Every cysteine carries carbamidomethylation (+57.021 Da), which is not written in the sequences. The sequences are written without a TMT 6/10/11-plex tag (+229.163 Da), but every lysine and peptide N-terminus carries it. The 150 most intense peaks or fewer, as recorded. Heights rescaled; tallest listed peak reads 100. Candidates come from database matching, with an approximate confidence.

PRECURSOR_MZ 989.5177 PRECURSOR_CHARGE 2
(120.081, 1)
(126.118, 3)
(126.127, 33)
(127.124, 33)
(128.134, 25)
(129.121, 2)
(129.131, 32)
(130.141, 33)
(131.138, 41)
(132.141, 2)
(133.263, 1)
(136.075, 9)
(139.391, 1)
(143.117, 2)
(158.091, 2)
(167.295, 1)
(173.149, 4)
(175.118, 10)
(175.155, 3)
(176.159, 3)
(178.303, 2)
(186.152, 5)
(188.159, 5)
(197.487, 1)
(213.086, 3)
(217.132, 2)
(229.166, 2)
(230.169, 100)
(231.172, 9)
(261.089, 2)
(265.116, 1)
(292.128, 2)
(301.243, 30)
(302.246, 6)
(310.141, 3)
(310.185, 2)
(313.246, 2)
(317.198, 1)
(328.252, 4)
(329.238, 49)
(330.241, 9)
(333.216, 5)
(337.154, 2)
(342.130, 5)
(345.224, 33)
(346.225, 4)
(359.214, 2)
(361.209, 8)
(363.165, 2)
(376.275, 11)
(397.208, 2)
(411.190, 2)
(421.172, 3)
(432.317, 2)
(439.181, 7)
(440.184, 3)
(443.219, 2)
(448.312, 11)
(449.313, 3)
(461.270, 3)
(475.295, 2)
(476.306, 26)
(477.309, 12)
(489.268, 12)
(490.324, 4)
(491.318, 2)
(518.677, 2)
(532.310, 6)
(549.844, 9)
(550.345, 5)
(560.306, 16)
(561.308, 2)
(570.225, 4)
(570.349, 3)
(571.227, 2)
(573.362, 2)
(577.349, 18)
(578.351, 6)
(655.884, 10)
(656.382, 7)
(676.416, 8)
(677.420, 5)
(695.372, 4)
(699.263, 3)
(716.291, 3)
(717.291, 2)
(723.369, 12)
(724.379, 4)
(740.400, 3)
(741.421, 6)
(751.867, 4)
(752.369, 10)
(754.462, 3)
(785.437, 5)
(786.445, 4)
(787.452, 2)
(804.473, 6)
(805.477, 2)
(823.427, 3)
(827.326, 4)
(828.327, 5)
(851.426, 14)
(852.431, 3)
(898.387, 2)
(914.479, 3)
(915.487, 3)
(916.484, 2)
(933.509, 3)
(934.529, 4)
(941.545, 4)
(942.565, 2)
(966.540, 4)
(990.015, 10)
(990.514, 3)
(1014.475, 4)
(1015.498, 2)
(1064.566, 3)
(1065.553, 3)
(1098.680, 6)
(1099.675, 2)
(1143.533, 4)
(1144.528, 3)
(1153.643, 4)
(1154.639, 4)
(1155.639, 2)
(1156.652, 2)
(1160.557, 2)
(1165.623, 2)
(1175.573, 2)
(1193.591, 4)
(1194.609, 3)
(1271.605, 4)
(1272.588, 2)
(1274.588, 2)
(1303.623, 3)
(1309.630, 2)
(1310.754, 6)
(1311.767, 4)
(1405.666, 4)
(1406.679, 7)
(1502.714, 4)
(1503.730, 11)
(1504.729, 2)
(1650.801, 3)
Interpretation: VFPPDEMEQVSNK 99%
PTMs: only the fixed ones | Calculated monoisotopic mass: 1977.0283 Da | Precursor error: -3.8 ppm | Intensity explained: 59% | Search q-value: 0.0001 | Protein: Mitochondrial carrier homolog 1 (Mtch1, Q791T5) | Species: Mus musculus | Order taken from the database: P4-D5
Peak labels:
y1+ 376.275
y2+ 490.324
y3+ 577.349
y4+ 676.416
y5+ 804.473
y6+ 933.509
y7+ 1064.566
y8+ 1193.591
y10+ 1405.666
y11+ 1502.714
y11++ 751.867
b1+ 329.238
b2+ 476.306
b3+ 573.362
b5+ 785.437
b6+ 914.479
y8-H2O+ 1175.573
a1+ 301.243
a2+ 448.312
int PPD 310.141
int PDE 342.130
int PPDE 439.181
int PPDEM 570.225
int PPDEME 699.263
immonium F 120.081
tag ion 230.169
reporter 126.118
reporter 126.127
reporter 127.124
reporter 128.134
reporter 129.131
reporter 130.141
reporter 131.138
reporter 13C 132.141
tag ion 13C 231.172
a1+ 13C 302.246
b1+ 13C 330.241
int PPDE 13C 440.184
a2+ 13C 449.313
b2+ 13C 477.309
int PPDEM 13C 571.227
y3+ 13C 578.351
y4+ 13C 677.420
b5+ 13C 786.445
b5+ 13C2 787.452
y5+ 13C 805.477
b6+ 13C 915.487
b6+ 13C2 916.484

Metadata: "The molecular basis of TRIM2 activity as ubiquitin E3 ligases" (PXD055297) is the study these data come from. The study's record names Homo sapiens and Mus musculus. Sample details: method: TMT isobaric labelling, high pH reversed-phase fractionation, nanoLC-MS/MS DDA; fraction: fraction 11. Enzymatic digestion was performed using trypsin. The fragmentation method was HCD.